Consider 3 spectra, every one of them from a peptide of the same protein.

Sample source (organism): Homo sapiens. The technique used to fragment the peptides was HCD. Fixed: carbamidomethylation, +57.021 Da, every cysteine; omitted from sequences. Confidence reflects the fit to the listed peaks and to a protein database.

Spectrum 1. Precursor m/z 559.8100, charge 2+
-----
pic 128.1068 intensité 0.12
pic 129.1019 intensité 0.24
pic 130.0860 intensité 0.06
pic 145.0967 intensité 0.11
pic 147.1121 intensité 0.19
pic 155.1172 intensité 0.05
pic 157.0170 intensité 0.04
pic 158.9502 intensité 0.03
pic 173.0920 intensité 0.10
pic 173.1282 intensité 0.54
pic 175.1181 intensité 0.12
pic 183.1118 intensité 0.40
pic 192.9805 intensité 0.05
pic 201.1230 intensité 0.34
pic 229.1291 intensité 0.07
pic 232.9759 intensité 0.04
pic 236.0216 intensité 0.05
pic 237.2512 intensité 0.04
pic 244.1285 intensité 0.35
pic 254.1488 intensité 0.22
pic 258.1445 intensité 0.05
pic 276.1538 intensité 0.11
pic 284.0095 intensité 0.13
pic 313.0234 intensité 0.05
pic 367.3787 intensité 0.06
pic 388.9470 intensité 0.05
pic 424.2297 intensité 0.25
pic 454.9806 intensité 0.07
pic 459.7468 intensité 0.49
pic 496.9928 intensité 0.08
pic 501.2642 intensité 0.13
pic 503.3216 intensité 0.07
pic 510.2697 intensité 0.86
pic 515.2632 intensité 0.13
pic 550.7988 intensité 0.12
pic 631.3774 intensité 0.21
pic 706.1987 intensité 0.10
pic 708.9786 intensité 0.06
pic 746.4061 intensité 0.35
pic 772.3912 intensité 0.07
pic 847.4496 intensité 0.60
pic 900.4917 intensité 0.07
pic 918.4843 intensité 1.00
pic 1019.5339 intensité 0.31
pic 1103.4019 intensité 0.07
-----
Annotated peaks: 147.1121 = y1 +K, 276.1538 = y2 +E, 503.3216 = y4 +KV, 631.3774 = y5 +Q, 746.4061 = y6 +D, 847.4496 = y7 +T, 424.2297 = y7++, 918.4843 = y8 +A, 459.7468 = y8++, 1019.5339 = y9 +T, 510.2697 = y9++, 201.1230 = b2 +VT, 129.1019 = y1-H2O, 130.0860 = y1-NH3, 258.1445 = y2-H2O, 501.2642 = y9-H2O++, 183.1118 = b2-H2O, 254.1488 = b3-H2O, 173.1282 = a2, 550.7988 = parent-H2O++, 145.0967 = int(TA-CO), 173.0920 = int(TA)
Candidate sequences:
#1 VTATDQKVEK | 90%

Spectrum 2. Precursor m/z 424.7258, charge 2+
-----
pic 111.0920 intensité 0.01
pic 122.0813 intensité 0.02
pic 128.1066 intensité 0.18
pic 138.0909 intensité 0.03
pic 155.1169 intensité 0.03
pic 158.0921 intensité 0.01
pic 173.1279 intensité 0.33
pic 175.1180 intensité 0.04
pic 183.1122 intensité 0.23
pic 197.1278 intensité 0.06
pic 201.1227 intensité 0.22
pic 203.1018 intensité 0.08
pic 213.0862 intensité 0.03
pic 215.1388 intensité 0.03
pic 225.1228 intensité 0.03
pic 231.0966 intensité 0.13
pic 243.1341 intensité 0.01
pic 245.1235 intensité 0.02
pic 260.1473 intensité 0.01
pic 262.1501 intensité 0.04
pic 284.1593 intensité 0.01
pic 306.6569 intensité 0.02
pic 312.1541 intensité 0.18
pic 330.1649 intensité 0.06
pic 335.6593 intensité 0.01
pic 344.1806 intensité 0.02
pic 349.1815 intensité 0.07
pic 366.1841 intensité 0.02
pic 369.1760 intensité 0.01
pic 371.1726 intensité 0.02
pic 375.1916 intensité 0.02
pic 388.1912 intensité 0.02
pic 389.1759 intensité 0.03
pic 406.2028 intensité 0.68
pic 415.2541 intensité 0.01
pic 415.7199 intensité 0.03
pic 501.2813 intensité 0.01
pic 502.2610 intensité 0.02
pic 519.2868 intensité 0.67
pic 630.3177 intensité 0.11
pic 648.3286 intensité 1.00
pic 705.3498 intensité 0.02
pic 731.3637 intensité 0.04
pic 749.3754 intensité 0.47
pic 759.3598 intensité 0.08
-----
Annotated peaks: 175.1180 = y1 +R, 262.1501 = y2 +S, 349.1815 = y3 +S, 406.2028 = y4 +G, 519.2868 = y5 +L, 260.1473 = y5++, 648.3286 = y6 +E, 749.3754 = y7 +T, 375.1916 = y7++, 201.1227 = b2 +VT, 330.1649 = b3 +E, 158.0921 = y1-NH3, 245.1235 = y2-NH3, 388.1912 = y4-H2O, 389.1759 = y4-NH3, 501.2813 = y5-H2O, 502.2610 = y5-NH3, 630.3177 = y6-H2O, 731.3637 = y7-H2O, 366.1841 = y7-H2O++, 183.1122 = b2-H2O, 312.1541 = b3-H2O, 173.1279 = a2, 415.7199 = parent-H2O++, 203.1018 = int(TE-CO), 213.0862 = int(TE-H2O), 215.1388 = int(EL-CO), 225.1228 = int(EL-H2O), 231.0966 = int(TE), 243.1341 = int(EL), 344.1806 = int(TEL)
Candidate sequences:
#1 VTELGSSR | 99%

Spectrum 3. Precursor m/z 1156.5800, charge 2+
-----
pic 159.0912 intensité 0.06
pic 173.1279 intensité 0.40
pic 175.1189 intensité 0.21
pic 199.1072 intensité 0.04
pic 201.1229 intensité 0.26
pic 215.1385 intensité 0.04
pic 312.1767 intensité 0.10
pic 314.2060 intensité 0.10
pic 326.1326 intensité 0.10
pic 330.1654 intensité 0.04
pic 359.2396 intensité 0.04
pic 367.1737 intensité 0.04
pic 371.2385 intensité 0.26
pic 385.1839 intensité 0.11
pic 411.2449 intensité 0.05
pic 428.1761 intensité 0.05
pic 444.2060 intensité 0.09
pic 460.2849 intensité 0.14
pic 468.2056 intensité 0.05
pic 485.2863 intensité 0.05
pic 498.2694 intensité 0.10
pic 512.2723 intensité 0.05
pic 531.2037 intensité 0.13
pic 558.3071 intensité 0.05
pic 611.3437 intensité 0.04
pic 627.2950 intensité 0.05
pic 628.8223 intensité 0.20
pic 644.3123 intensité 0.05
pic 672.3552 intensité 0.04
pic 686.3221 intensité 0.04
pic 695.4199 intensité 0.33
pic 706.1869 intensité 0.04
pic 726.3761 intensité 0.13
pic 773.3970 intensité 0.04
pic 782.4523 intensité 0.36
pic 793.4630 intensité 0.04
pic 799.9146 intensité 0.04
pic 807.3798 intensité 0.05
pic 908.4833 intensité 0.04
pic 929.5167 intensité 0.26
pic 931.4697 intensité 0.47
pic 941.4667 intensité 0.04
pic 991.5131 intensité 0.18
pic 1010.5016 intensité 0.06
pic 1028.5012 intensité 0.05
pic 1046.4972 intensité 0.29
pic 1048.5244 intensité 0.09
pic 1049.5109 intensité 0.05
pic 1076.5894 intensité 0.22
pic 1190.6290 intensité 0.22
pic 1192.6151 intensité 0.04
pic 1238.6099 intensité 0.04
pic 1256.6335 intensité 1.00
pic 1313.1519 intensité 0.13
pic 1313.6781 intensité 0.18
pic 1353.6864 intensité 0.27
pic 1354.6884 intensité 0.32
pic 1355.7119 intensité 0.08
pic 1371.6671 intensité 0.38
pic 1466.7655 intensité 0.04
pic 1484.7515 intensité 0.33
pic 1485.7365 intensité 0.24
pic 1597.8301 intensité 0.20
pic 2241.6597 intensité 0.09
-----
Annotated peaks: 175.1189 = y1 +R, 312.1767 = y2 +H, 411.2449 = y3 +V, 558.3071 = y4 +F, 672.3552 = y5 +N, 773.3970 = y6 +T, 931.4697 = y8 +GT, 1046.4972 = y9 +D, 1256.6335 = y11 +PI, 628.8223 = y11++, 1371.6671 = y12 +D, 1484.7515 = y13 +I, 1597.8301 = y14 +I, 991.5131 = y17++ +PTW, 1048.5244 = y18++ +N, 428.1761 = b4, 941.4667 = b8, 1028.5012 = y9-H2O, 1238.6099 = y11-H2O, 199.1072 = int(PT), 367.1737 = int(PTW-H2O), 385.1839 = int(PTW), 498.2694 = int(PTWI), 726.3761 = int(PTWIID), 159.0912 = imm. W
Candidate sequences:
#1 TDNPTWIIDPIDGTTNFVHR | 90%

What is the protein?
Inositol monophosphatase 1 (IMPA1, P29218).

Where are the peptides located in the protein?
VTATDQKVEK (43-52), TDNPTWIIDPIDGTTNFVHR (82-101), VTELGSSR (160-167).

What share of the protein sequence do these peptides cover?
They cover 14% of the protein, 38 of its 277 residues.